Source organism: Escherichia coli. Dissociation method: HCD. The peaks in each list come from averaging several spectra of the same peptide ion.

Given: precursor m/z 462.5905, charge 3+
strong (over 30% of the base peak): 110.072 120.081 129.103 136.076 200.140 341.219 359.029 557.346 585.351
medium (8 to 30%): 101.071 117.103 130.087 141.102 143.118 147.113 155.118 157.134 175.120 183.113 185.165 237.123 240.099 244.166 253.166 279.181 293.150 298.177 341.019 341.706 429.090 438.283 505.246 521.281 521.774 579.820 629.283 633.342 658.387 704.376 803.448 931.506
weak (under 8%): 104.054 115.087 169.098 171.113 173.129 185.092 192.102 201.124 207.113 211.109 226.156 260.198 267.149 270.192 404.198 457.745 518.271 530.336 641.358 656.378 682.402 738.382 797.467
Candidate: NLVQQVAKTC(cam)PK, confident
Calculated monoisotopic mass: 1384.7497 Da; Source protein: Malate dehydrogenase (mdh, P61889); Organism: Escherichia coli
Peaks accounted for: 101.071 (imm Q); 129.103 (y(1)-H2O); 130.087 (y(1)-NH3); 147.113 (y(1)); 200.140 (a(2)); 211.109 (b(2)-NH3); 226.156 (y(2)-H2O); 244.166 (y(2)); 341.219 (internal LVQ); 404.198 (y(3)); 457.745 (y(8)-NH3²⁺); 505.246 (y(4)); 521.281 (y(9)-H2O²⁺); 521.774 (y(9)-NH3²⁺); 579.820 (y(10)²⁺); 633.342 (y(5)); 704.376 (y(6)); 803.448 (y(7)); 931.506 (y(8))